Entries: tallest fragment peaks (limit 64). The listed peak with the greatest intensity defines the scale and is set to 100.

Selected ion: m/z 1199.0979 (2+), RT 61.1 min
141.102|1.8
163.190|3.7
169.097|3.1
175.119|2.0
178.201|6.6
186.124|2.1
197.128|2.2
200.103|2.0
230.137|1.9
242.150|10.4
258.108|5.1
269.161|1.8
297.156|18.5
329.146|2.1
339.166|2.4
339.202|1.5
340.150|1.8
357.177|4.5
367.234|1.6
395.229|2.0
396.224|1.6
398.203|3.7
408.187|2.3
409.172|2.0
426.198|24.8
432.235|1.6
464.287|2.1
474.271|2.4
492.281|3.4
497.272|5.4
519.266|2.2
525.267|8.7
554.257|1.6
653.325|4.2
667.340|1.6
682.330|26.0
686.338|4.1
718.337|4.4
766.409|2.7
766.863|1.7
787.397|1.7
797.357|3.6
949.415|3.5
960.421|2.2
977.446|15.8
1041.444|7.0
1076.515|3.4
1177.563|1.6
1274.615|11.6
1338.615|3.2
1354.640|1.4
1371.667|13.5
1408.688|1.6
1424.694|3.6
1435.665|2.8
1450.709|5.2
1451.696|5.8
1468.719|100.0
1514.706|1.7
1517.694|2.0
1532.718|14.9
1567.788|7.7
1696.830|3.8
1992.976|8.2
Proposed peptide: GAIVPAQEVPPPTVPM[Oxidation]DYSWAR, 95%
Mods: oxidation on M16
Elemental formula: C109H165N27O32S
Calculated monoisotopic mass: 2396.1835 Da
Error: -0.9 ppm
Bonds covered: 11 of 21
Protein: ATP-citrate synthase (Acly, Q91V92)
Protein positions: 798-819
Residues the ladder does not order: G1-I3, V4-E8, P12-V14, P15-M16, W20-A21
Peak identities:
* 175.119 = y1+
* 242.150 = b3+
* 297.156 = internal PAQ
* 329.146 = internal AQE
* 339.166 = internal QEV-H2O
* 357.177 = internal QEV
* 395.229 = internal PPTV
* 396.224 = internal VPAQ
* 426.198 = internal PAQE
* 432.235 = y3+
* 492.281 = internal PPPTV
* 519.266 = y4+
* 525.267 = internal PAQEV
* 682.330 = y5+
* 686.338 = y12-CH4SO++
* 718.337 = y12++
* 766.409 = b8+
* 766.863 = y13++
* 797.357 = y6+
* 977.446 = y8-CH4SO+
* 1041.444 = y8+
* 1076.515 = y9-CH4SO+
* 1177.563 = y10-CH4SO+
* 1274.615 = y11-CH4SO+
* 1338.615 = y11+
* 1371.667 = y12-CH4SO+
* 1435.665 = y12+
* 1468.719 = y13-CH4SO+
* 1514.706 = y13-H2O+
* 1532.718 = y13+
* 1567.788 = y14-CH4SO+
* 1696.830 = y15-CH4SO+
* 1992.976 = y18-CH4SO+

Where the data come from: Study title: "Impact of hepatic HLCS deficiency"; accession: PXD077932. The sample was sourced from Mus musculus. Sample conditions: run type: fraction series; material: liver; genotype: Hlcs floxed; time: 24 h fasted; tmt mix: eGFP-injected control and iCre-injected Hlcs liver knockout; fraction: 22. Protease for the digest: trypsin. MS/MS on Orbitrap Fusion Lumos, fragmentation by HCD.